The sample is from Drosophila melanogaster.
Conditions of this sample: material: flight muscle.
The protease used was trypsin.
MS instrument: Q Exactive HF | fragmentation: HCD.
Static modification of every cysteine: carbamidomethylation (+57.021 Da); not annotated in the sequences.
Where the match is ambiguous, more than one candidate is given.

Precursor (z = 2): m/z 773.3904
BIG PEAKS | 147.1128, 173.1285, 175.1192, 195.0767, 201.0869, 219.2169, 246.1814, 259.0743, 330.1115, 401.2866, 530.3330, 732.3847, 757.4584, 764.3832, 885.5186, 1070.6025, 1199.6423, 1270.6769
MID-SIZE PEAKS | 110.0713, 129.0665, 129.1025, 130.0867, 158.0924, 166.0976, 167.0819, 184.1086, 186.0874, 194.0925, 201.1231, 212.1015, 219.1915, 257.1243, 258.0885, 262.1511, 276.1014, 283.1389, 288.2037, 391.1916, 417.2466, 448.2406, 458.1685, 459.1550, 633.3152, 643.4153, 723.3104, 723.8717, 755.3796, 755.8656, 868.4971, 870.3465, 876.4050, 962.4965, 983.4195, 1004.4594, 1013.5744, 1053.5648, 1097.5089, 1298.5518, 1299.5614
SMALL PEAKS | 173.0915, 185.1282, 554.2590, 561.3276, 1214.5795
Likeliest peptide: QM(+15.99)AEGQQNLELIR, 99%
Modifications: oxidation on M2
Backbone bonds with an ion: 11 of 12
Protein: LYR motif-containing protein 4 homolog (bcn92, O46098)
Location: 53-65
Species: Drosophila melanogaster
Precursor neutral mass: 1544.766 Da
Peak labels:
158.0924: y1-NH3
173.0915: AE-CO internal
175.1192: y1
186.0874: GQ internal
201.0869: AE internal
212.1015: b2-CH4SO
257.1243: QQ internal
258.0885: b2-H2O
259.0743: b2-NH3
276.1014: b2
283.1389: b3-CH4SO
288.2037: y2
330.1115: b3-NH3
401.2866: y3
458.1685: b4-H2O
459.1550: b4-NH3
530.3330: y4
643.4153: y5
757.4584: y6
764.3832: p-H2O++
868.4971: y7-NH3
885.5186: y7
1013.5744: y8
1053.5648: y9-NH3
1070.6025: y9
1199.6423: y10
1270.6769: y11